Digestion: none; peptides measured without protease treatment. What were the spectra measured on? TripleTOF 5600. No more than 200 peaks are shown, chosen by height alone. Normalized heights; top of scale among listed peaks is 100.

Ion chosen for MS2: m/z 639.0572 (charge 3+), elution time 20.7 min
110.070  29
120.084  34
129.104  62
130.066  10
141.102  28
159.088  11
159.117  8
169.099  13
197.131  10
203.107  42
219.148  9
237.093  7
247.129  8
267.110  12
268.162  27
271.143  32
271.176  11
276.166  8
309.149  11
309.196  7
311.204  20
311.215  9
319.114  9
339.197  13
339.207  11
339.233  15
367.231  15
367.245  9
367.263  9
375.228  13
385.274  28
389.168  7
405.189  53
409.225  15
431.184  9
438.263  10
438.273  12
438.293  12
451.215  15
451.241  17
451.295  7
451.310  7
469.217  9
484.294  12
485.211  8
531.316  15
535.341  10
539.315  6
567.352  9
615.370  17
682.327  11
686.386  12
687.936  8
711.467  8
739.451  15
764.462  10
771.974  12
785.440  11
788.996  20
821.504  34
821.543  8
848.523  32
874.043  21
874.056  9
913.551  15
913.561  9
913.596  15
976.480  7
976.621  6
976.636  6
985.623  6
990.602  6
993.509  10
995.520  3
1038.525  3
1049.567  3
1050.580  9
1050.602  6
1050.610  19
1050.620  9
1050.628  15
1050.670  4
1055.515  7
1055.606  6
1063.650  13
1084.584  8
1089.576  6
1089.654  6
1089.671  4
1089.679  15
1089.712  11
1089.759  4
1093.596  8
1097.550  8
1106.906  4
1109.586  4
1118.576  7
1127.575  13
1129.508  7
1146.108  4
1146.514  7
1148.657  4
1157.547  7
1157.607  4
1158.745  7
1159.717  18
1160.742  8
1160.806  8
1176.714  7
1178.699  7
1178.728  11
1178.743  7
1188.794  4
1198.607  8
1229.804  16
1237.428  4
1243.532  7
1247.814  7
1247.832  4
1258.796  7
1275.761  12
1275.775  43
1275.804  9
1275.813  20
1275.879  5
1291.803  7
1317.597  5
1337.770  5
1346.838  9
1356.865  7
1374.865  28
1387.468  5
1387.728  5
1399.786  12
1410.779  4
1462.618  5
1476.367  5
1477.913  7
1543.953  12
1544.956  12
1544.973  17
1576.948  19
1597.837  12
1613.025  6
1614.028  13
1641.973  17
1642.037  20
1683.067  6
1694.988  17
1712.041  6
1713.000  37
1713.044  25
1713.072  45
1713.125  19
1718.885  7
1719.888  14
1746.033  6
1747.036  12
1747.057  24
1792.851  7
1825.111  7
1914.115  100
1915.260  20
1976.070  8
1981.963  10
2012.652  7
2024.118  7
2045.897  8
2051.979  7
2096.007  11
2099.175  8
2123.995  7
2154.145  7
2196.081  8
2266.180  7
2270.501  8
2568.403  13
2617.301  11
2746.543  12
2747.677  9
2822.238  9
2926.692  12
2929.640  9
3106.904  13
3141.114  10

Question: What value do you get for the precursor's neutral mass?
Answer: 1914.150 Da, i.e. (m/z − 1.00728) × 3.

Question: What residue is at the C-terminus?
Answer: Serine (S)

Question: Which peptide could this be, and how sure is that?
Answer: APGLVSVIKHKVRDLVPS
Est. probability: 99%

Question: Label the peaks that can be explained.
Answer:
203.107 y2
848.523 b9-NH3
110.070 immonium H
141.102 a2
268.162 int(PGL)
1713.044 b16
1747.057 y16
874.043 y16^2
788.996 y14^2
1050.610 y9
1576.948 y14
1694.988 b16-H2O
615.370 b12^2
1229.804 b12
739.451 y13^2
913.551 y8
367.231 int(PGLV)
1614.028 b15
169.099 b2
484.294 int(VRDL)
438.273 b5
686.386 y6
785.440 y7
1178.728 y10
339.207 b4
913.561 y17-H2O^2
311.215 a4
1160.742 y10-H2O
1477.913 y13
1291.803 y11
985.623 b10-NH3

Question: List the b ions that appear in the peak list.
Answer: b2, b4, b5, b12, b15 and b16.